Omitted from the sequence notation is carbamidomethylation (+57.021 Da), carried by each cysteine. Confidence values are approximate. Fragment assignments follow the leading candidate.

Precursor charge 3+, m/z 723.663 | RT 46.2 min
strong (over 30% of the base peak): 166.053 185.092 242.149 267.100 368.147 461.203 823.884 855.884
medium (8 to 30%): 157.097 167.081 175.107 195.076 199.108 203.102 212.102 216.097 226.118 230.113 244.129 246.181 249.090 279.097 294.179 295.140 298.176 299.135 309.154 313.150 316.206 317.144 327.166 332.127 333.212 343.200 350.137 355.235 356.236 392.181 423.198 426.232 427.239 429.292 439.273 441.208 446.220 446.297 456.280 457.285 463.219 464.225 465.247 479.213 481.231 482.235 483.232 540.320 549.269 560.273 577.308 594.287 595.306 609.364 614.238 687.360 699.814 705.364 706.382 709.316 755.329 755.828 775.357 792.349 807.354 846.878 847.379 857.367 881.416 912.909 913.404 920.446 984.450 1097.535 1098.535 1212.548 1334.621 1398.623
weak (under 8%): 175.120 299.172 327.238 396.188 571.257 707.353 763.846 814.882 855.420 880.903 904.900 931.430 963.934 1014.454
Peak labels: 226.118 -> b3-H2O, 244.129 -> b3, 294.179 -> y2, 295.140 -> int(TNP-H2O), 299.135 -> int(NPS), 313.150 -> int(TNP), 317.144 -> int(TTN), 327.166 -> b4-H2O, 441.208 -> b5-H2O, 465.247 -> y4, 549.269 -> y9++, 594.287 -> y5, 614.238 -> int(PSQGED), 699.814 -> y12++, 709.316 -> y6, 755.329 -> y13-NH3++, 755.828 -> y13-NH3++ isotope, 763.846 -> y13++, 775.357 -> y14-CH4SO++, 792.349 -> y7-CH4SO, 807.354 -> y14++, 823.884 -> y15-CH4SO++, 846.878 -> y15-H2O++, 847.379 -> y15-NH3++, 855.884 -> y15++, 880.903 -> y16-CH4SO++, 912.909 -> y16++, 913.404 -> y16++ isotope, 920.446 -> y8-CH4SO, 984.450 -> y8, 1097.535 -> y9, 1098.535 -> y9 isotope, 1212.548 -> y10, 1334.621 -> y12-CH4SO, 1398.623 -> y12
First choice: AATTNPSQGEDLKM(ox)DEGNFK (99%)
PTMs: oxidation on M14; Theoretical neutral mass: 2167.9692 Da; Share of listed intensity explained: 38%; Cleavages seen: 13 of 19; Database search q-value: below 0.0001; Protein's organism: Mus musculus; Observed mass: 2167.967 Da; Order taken from the database: A1-T3, G9-E10, K13-M14, G17-N18, F19-K20

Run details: Sample origin: Mus musculus. Sample conditions: material: whole brain; genotype: wild type (Grb2 fl/fl control). Proteolysis: trypsin. Run on Q Exactive Plus, fragmented with HCD.